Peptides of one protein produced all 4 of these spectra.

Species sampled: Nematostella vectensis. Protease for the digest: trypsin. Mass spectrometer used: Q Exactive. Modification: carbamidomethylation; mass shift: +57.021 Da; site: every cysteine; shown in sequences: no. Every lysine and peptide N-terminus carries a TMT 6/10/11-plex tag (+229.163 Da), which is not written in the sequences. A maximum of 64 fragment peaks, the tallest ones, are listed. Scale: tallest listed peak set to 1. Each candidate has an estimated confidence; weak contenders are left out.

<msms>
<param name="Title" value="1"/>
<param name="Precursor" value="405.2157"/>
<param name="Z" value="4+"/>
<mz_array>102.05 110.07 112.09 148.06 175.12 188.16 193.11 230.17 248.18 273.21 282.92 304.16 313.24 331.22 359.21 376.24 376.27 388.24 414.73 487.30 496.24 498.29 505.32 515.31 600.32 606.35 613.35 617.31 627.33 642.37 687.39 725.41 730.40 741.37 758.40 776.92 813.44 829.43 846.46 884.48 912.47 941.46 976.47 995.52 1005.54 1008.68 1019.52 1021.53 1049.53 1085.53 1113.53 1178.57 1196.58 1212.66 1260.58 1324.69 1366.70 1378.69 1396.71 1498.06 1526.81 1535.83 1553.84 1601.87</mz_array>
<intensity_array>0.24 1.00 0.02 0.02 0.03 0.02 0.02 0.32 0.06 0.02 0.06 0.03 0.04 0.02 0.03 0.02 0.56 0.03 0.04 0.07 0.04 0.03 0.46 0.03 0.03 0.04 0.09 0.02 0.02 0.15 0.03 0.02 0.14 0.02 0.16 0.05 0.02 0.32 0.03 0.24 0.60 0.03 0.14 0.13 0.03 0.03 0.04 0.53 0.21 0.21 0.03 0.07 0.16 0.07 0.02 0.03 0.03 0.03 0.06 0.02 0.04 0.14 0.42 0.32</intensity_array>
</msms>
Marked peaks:
imm H: 110.07
b6-CH4SO: 912.47
y1: 376.27
y2: 505.32
b5: 829.43
intact tag: 230.17
imm E: 102.05
a7: 1085.53
b7-CH4SO: 1049.53
b4: 758.40
y3: 642.37
a4: 730.40
b6: 976.47
y2-H2O: 487.30
b8-CH4SO: 1178.57
b2: 515.31
b7: 1113.53
b1: 359.21
b2-NH3: 498.29
b3-NH3: 627.33
y4-CH4SO: 725.41
a1: 331.22
imm R-NH3: 112.09
b4-NH3: 741.37
Peptide: ERENAM(+15.99)HEK, probability 99%

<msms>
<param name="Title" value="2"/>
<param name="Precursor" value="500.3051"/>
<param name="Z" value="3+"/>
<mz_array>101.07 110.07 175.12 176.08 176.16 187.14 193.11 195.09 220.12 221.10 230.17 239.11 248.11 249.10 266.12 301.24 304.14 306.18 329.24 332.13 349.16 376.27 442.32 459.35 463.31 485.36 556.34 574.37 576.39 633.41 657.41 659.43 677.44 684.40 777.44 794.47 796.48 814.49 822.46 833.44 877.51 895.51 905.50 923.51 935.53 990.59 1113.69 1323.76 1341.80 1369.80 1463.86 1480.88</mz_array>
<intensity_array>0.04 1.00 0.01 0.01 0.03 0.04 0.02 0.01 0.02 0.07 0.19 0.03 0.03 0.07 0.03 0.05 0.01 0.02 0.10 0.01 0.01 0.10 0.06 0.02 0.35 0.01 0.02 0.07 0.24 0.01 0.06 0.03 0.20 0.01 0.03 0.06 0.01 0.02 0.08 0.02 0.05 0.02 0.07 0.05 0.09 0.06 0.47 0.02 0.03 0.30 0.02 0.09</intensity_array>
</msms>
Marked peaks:
imm H: 110.07
y2: 463.31
y3: 576.39
y4: 677.44
intact tag: 230.17
y1: 376.27
b1: 329.24
b5: 822.46
int(HT-H2O): 221.10
b6-H2O: 905.50
b2: 442.32
a5: 794.47
b6: 923.51
a1: 301.24
imm Q: 101.07
int(QH): 266.12
y4-H2O: 659.43
int(HT): 239.11
y5: 814.49
a6: 895.51
y5-H2O: 796.48
Peptide: VLDQHTLSK, probability 99%

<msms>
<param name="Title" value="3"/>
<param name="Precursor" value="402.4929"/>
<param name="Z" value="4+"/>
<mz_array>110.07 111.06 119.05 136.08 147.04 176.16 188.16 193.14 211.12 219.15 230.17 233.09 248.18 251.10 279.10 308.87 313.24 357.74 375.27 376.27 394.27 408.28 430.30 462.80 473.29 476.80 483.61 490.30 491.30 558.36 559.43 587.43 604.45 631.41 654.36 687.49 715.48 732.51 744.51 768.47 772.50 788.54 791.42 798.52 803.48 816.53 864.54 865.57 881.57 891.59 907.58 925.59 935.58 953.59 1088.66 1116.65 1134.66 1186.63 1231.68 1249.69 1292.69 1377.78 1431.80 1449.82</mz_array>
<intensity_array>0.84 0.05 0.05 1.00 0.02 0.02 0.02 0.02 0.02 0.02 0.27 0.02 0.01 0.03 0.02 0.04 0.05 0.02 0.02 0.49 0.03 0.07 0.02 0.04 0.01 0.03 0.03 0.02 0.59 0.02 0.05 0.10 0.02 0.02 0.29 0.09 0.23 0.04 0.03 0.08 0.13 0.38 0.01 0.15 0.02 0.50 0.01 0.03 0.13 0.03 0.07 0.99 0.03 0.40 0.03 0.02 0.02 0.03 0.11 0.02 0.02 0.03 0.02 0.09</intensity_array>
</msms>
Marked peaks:
imm Y: 136.08
a4: 925.59
imm H: 110.07
y2: 491.30
b3: 816.53
y1: 376.27
b4: 953.59
a3: 788.54
y3: 654.36
intact tag: 230.17
b2: 715.48
b3-H2O: 798.52
b6: 1231.68
b1: 587.43
a2: 687.49
a1: 559.43
a5: 1088.66
int(YD-CO): 251.10
b4-H2O: 935.58
int(YD): 279.10
b5: 1116.65
y2-H2O: 473.29
y4: 791.42
Peptide: KQTHYDK, probability 99%

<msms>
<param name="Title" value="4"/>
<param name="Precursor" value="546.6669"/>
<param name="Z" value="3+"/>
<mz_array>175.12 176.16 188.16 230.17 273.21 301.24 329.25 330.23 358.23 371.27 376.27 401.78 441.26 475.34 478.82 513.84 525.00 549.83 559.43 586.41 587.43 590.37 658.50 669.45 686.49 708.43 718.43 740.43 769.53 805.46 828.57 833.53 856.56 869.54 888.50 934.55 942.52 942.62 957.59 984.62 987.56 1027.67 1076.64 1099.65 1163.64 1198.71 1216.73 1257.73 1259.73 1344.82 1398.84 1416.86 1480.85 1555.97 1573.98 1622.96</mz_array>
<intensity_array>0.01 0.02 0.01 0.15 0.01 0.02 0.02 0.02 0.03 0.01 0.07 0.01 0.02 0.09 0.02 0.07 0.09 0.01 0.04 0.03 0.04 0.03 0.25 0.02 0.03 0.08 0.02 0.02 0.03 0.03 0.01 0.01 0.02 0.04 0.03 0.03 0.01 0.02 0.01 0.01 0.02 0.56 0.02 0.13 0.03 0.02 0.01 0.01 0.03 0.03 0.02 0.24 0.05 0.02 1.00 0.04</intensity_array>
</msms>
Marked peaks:
a2: 658.50
intact tag: 230.17
b6-CH4SO: 1099.65
y2: 475.34
y1: 376.27
a1: 559.43
b1: 587.43
b2: 686.49
y5: 805.46
b3-CH4SO: 769.53
y3: 590.37
b6: 1163.64
y6-CH4SO: 888.50
b7-CH4SO: 1198.71
y4: 718.43
b4-CH4SO: 856.56
y7-CH4SO: 987.56
b5-CH4SO: 984.62
b3: 833.53
Peptide: KVM(+15.99)SQDVK, probability 99%

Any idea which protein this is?
FERM domain-containing protein (NEMVEDRAFT_v1g247943, A7SXF9).

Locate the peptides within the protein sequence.
KVMSQDVK (68-75), VLDQHTLSK (159-167), ERENAMHEK (408-416), KQTHYDK (541-547).

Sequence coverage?
Sequence coverage is 6% (33 of 581 residues).